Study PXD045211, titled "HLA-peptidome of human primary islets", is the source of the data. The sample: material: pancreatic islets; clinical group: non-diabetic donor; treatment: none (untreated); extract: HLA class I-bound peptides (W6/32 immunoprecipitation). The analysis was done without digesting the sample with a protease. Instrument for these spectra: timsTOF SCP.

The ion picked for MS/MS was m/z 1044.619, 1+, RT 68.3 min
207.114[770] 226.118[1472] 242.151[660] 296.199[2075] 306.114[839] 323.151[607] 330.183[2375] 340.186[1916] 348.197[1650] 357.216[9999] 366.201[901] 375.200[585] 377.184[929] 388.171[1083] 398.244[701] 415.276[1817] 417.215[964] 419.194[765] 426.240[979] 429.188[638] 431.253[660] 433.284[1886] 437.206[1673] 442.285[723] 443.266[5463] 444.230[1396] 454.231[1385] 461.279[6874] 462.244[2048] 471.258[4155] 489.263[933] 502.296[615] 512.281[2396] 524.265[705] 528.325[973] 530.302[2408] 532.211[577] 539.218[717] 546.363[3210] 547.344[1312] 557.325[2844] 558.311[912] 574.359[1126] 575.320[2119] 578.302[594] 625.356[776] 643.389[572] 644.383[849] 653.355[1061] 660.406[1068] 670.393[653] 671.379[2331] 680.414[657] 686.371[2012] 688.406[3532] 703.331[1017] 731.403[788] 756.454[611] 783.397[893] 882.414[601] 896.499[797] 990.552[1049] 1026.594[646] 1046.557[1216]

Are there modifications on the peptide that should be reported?
No modifications to list.

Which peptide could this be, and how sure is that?
LLSFINPQL
Probability: 99%

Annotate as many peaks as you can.
357.216 y3 +PQL
471.258 y4 +N
731.403 y6 +FI
461.279 b4
574.359 b5 +I
688.406 b6 +N
242.151 y2-H2O
454.231 y4-NH3
443.266 b4-H2O
670.393 b6-H2O
671.379 b6-NH3
896.499 b8-NH3
433.284 a4
546.363 a5
660.406 a6
1026.594 prec-H2O
330.183 int. LSF-H2O
348.197 int. LSF
375.200 int. FIN
462.244 int. SFIN